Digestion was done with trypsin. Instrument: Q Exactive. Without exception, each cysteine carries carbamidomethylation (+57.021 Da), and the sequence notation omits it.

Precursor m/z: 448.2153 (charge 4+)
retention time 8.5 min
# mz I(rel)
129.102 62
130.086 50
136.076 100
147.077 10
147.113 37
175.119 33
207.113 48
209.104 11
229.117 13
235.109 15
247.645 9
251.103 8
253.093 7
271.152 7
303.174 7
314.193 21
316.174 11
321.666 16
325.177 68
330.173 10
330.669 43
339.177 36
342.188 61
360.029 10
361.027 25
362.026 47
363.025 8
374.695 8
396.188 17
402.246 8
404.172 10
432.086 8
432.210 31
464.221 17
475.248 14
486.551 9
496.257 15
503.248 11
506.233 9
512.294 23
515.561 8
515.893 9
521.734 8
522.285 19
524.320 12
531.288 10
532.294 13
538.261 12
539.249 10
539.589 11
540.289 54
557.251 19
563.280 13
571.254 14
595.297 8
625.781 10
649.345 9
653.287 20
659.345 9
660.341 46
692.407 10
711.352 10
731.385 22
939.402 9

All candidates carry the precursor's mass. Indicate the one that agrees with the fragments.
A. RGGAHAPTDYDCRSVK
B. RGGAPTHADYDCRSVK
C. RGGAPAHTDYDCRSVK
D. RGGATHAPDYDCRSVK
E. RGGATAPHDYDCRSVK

B.

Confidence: 0.99
Assignments:
129.102 y1-H2O
130.086 y1-NH3
136.076 immonium Y
147.113 y1
209.104 int. HA
271.152 b3
314.193 a4
316.174 y5-H2O++
325.177 y5++
330.173 b7-H2O++
339.177 b7++
342.188 b4
374.695 b8++
404.172 int. CRS
432.210 b9++
464.221 y7++
486.551 b13+++
512.294 a6
515.561 b14+++
515.893 b14+++ M+1
521.734 y8++
540.289 b6
557.251 y9++
571.254 b11++
625.781 y10++
649.345 y5